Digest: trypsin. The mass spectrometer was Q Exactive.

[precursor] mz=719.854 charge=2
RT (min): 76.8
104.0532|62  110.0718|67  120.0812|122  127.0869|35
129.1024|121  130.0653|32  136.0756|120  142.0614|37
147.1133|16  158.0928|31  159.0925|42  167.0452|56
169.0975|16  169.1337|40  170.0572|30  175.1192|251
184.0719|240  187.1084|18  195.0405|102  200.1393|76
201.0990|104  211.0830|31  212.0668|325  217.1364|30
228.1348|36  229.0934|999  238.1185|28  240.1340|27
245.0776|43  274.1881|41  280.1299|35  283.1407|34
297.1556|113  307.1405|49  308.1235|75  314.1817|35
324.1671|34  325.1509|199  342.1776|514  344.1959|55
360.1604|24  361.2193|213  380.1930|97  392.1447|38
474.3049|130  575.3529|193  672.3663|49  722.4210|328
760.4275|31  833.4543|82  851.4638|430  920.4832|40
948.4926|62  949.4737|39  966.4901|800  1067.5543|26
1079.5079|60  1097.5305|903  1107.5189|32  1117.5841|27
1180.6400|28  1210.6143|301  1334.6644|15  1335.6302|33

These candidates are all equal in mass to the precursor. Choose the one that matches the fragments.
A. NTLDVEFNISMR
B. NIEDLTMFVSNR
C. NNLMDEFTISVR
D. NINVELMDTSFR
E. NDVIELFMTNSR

The answer is C. The b and y ions that match come to 1 for A, 2 for B, 12 for C, 4 for D and 1 for E.

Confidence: confident, 99%
Annotation:
104.0532 imm(M)
120.0812 imm(F)
158.0928 y1-NH3
169.0975 SV-H2O internal
175.1192 y1
187.1084 SV internal
200.1393 NL-CO internal
201.0990 a2
211.0830 b2-H2O
212.0668 b2-NH3
228.1348 NL internal
229.0934 b2
245.0776 DE internal
274.1881 y2
314.1817 a3
324.1671 b3-H2O
325.1509 b3-NH3
342.1776 b3
344.1959 y3-NH3
360.1604 LMD internal
361.2193 y3
392.1447 DEF internal
474.3049 y4
575.3529 y5
722.4210 y6
833.4543 y7-H2O
851.4638 y7
966.4901 y8
1097.5305 y9
1210.6143 y10